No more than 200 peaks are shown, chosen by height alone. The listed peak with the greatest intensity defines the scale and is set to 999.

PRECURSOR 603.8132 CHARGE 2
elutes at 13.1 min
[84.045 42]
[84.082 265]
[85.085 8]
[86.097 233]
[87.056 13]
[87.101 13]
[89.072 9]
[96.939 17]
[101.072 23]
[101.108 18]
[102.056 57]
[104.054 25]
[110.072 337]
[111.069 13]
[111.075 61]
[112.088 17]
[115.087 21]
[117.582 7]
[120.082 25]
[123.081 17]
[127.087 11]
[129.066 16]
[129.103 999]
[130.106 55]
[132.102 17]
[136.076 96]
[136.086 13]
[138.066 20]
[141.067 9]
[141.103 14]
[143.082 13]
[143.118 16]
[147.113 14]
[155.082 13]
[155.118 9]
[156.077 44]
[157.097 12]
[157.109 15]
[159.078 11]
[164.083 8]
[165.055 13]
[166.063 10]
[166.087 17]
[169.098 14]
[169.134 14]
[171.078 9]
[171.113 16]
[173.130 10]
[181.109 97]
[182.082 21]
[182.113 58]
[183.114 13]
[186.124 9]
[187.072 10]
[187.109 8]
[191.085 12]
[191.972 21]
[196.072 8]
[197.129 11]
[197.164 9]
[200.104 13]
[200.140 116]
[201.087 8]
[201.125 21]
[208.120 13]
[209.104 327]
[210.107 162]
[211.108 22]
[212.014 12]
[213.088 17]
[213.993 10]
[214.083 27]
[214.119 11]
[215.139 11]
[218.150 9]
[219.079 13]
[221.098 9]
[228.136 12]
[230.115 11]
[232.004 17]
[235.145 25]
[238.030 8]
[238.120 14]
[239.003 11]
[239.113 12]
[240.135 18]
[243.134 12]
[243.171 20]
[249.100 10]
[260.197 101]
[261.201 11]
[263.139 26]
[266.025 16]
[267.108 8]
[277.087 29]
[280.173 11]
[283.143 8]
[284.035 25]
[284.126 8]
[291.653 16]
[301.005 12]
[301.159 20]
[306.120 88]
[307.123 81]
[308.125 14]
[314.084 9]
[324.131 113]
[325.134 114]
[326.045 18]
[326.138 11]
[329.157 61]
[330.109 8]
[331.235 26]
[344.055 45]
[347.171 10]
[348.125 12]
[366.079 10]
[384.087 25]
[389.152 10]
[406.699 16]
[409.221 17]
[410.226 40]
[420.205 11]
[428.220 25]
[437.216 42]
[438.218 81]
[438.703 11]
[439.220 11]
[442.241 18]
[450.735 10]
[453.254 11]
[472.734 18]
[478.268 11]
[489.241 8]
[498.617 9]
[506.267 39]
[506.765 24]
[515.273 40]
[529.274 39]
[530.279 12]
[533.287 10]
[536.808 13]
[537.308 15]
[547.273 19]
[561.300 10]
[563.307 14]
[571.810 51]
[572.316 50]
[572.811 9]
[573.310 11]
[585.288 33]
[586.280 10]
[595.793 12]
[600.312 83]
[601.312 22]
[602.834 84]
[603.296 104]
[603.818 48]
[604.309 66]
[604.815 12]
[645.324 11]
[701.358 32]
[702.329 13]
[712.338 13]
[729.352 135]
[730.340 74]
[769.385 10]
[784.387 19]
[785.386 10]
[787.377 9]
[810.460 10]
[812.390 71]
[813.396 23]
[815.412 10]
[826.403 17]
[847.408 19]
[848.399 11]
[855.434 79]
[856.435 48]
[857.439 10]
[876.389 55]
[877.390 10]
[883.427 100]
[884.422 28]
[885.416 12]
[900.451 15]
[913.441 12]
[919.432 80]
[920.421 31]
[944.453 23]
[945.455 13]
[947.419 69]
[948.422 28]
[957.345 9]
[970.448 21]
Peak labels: 132.102 y1 +L, 260.197 y2 +K, 331.235 y3 +A, 478.268 y4 +M[Oxidation], 329.157 b3 +RGD, 442.241 b4 +L, 529.274 b5 +S, 600.312 b6 +A, 729.352 b7 +E, 876.389 b8 +M[Oxidation], 438.703 b8(2+), 947.419 b9 +A, 243.171 y2-NH3, 291.653 b6-H2O(2+), 812.390 b8-CH4SO, 883.427 b9-CH4SO, 301.159 a3, 572.316 a6, 701.358 a7, 848.399 a8, 919.432 a9, 571.810 precursor-CH4SO(2+), 84.045 E-H2O immonium, 84.082 K-NH3 immonium, 86.097 L/I immonium, 101.108 K immonium, 102.056 E immonium, 104.054 M immonium, 112.088 R-NH3 immonium, 85.085 K-NH3 immonium isotope, 87.101 L/I immonium isotope, 261.201 y2 isotope, 530.279 b5 isotope, 601.312 b6 isotope, 813.396 b8-CH4SO isotope, 877.390 b8 isotope, 948.422 b9 isotope
Best hit: RGDLSAEM[Oxidation]AKL - 0.99
PTMs: oxidation on M8
Chemical formula: C49H87N15O18S
Theoretical neutral mass: 1205.6074 Da
Precursor mass error: +3.7 ppm
Cleavages seen: 8 of 10
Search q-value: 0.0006
From protein: Putative Outer membrane protein, OmpA/MotB family (NITMOv2_0198, A0A0K2G6R5)
Organism: Nitrospira moscoviensis

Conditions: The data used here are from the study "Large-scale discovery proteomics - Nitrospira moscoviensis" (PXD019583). Sample species: Nitrospira moscoviensis. Sample details: strain: M-1; genome: NZ_CP011801.1; material: cells; medium: NOB mineral salts medium with nitrite; setting: membrane bioreactor, steady state; extract: membrane protein fraction (DDM solubilised). enzyme=chymotrypsin. The spectra were recorded on Q Exactive.